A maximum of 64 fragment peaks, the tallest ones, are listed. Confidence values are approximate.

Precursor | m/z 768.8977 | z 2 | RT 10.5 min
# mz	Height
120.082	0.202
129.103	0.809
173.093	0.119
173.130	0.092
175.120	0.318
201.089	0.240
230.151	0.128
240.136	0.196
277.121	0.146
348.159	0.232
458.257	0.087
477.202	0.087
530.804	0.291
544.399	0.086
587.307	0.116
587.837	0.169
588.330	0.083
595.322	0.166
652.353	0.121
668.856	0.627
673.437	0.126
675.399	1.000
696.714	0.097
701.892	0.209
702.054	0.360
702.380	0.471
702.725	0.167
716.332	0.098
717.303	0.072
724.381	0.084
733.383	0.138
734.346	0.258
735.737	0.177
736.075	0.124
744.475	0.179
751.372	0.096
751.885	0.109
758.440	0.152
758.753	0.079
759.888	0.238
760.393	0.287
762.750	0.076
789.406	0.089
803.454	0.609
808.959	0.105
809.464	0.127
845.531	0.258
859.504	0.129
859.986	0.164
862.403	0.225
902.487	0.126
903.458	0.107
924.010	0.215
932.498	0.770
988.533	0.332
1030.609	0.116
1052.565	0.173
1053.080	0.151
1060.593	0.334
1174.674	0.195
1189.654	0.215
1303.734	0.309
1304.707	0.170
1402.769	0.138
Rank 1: AEFEKEQPFAGKR
Match confidence: 99%
Chemical formula: C69H105N19O21 | Theoretical neutral mass: 1535.7732 Da | Error: +4.9 ppm | Matched intensity: 48% | Protein: Adenosylhomocysteinase (ahcY, A0A8S0W2Z2) | Position in protein: 43-55 | Observed mass: 1535.781 Da
Peak identities:
* 675.40 = y6+
* 932.50 = y8+
* 668.86 = y11++
* 803.45 = y7+
* 1060.59 = y9+
* 175.12 = y1+
* 530.80 = y9++
* 760.39 = prec-NH3++
* 734.35 = b6+
* 201.09 = b2+
* 759.89 = prec-H2O++
* 348.16 = b3+
* 862.40 = b7+
* 1189.65 = y10+
* 120.08 = imm F
* 595.32 = y10++
* 277.12 = int EF
* 733.38 = y12++
* 173.09 = a2+
* 716.33 = b6-H2O+
* 477.20 = b4+
* 724.38 = y12-H2O++
* 717.30 = b6-NH3+
Further peaks fit a co-eluting peptide: VTKEETTIVEGSGQTAEIKKR, charge 3, m/z 768.75; its peaks: y4+ 544.40, b5+ 587.31, y5+ 673.44, y6+ 744.48, b7+ 789.41, y7+ 845.53, b8+ 902.49, y9+ 1030.61, y13+ 1402.77

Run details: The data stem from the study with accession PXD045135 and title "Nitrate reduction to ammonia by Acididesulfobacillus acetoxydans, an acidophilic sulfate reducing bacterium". Source organism: Acididesulfobacillus acetoxydans. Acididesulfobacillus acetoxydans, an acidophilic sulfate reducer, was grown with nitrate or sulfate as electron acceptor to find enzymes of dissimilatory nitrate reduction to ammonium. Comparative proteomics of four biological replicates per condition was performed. Protease for the digest: trypsin. Spectra were acquired by HCD fragmentation; the instrument was Orbitrap Exploris 480.